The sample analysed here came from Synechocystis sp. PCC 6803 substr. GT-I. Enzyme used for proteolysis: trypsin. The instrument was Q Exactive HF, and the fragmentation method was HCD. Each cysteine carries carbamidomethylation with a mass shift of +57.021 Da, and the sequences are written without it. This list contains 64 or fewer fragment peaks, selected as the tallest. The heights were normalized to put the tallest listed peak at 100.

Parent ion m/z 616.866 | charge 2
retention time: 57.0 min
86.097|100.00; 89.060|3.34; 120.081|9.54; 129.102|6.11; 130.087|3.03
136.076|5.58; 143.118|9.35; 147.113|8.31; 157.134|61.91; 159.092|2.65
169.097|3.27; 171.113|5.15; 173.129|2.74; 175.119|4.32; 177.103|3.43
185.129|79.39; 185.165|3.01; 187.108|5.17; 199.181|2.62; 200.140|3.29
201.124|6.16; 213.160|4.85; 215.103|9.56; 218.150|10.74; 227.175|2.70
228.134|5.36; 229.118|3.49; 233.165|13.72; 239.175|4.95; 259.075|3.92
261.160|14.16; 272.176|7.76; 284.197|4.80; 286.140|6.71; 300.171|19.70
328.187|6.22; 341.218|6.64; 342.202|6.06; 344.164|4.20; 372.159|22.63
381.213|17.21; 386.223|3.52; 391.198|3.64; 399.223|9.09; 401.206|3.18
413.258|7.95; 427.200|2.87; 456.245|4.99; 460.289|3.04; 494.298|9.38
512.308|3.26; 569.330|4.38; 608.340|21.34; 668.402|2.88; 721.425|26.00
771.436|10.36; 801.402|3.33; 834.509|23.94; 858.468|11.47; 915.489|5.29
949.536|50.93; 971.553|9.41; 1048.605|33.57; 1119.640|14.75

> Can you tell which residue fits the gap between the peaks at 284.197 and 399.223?
It works out to 115.026, which fits aspartate (D) (residue mass 115.027).

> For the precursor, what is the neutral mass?
That works out to 1231.717 Da: (m/z − 1.00728) × 2.

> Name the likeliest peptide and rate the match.
LAVDLLNLYAK (prob. 0.99)

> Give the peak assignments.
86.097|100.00 L/I immonium; 89.060|3.34 ?; 120.081|9.54 ?; 129.102|6.11 y1-H2O+; 130.087|3.03 y1-NH3+
136.076|5.58 Y immonium; 143.118|9.35 internal AV-CO; 147.113|8.31 y1+; 157.134|61.91 a2+; 159.092|2.65 ?
169.097|3.27 ?; 171.113|5.15 internal AV; 173.129|2.74 ?; 175.119|4.32 ?; 177.103|3.43 ?
185.129|79.39 b2+; 185.165|3.01 ?; 187.108|5.17 internal VD-CO; 199.181|2.62 internal LL-CO; 200.140|3.29 y2-H2O+
201.124|6.16 y2-NH3+; 213.160|4.85 ?; 215.103|9.56 internal VD; 218.150|10.74 y2+; 227.175|2.70 internal LL
228.134|5.36 internal LN; 229.118|3.49 internal DL; 233.165|13.72 ?; 239.175|4.95 ?; 259.075|3.92 ?
261.160|14.16 ?; 272.176|7.76 ?; 284.197|4.80 b3+; 286.140|6.71 internal AVD; 300.171|19.70 ?
328.187|6.22 internal VDL; 341.218|6.64 internal LLN; 342.202|6.06 internal DLL; 344.164|4.20 ?; 372.159|22.63 ?
381.213|17.21 y3+; 386.223|3.52 ?; 391.198|3.64 internal NLY; 399.223|9.09 b4+; 401.206|3.18 ?
413.258|7.95 ?; 427.200|2.87 ?; 456.245|4.99 internal DLLN; 460.289|3.04 ?; 494.298|9.38 y4+
512.308|3.26 b5+; 569.330|4.38 ?; 608.340|21.34 y5+; 668.402|2.88 ?; 721.425|26.00 y6+
771.436|10.36 ?; 801.402|3.33 ?; 834.509|23.94 y7+; 858.468|11.47 ?; 915.489|5.29 ?
949.536|50.93 y8+; 971.553|9.41 ?; 1048.605|33.57 y9+; 1119.640|14.75 y10+

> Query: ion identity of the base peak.
It is L/I immonium at m/z 86.097: the immonium ion of leucine or isoleucine.

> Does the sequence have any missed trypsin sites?
Count: 0.

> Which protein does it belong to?
Transcription-repair-coupling factor (mfd, Q55750), residues 609 to 619.